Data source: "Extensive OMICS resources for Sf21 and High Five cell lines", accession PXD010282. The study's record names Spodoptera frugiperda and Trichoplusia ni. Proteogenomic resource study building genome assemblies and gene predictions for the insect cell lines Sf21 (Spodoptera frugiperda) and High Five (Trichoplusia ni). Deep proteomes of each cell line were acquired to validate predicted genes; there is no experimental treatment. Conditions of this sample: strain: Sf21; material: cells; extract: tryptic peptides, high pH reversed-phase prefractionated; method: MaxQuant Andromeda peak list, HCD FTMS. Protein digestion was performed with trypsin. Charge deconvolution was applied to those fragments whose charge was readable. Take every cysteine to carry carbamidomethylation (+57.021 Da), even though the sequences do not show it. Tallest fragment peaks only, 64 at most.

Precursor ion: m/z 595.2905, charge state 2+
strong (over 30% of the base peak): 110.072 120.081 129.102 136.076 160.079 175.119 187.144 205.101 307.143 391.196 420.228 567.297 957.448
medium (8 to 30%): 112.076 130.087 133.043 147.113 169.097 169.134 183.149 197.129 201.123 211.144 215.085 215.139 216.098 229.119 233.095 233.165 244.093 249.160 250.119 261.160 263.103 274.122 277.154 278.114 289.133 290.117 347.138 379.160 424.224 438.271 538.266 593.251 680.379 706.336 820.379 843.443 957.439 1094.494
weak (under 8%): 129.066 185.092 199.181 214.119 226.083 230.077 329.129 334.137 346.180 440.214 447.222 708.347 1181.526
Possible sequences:
* MTNYLFICK | 0.99
PTMs: only the fixed ones
Molecular formula: C54H84N12O14S2
Calculated monoisotopic mass: 1188.5671 Da
Precursor mass error: -0.6 ppm
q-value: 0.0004
Precursor neutral mass: 1188.566 Da
Specificity: one end was not made by the enzyme
Order taken from the database: M1-T2
Annotated peaks:
120.081	imm F
129.102	y1-H2O
130.087	y1-NH3
133.043	imm C(cam)
136.076	imm Y
147.113	y1
205.101	a2
215.085	b2-H2O
233.095	b2
289.133	y2-H2O
290.117	y2-NH3
307.143	y2
329.129	b3-H2O
347.138	b3
379.160	internal-TNY
391.196	internal-NYL
420.228	y3
424.224	internal-YLF
538.266	internal-NYLF
567.297	y4
680.379	y5
843.443	y6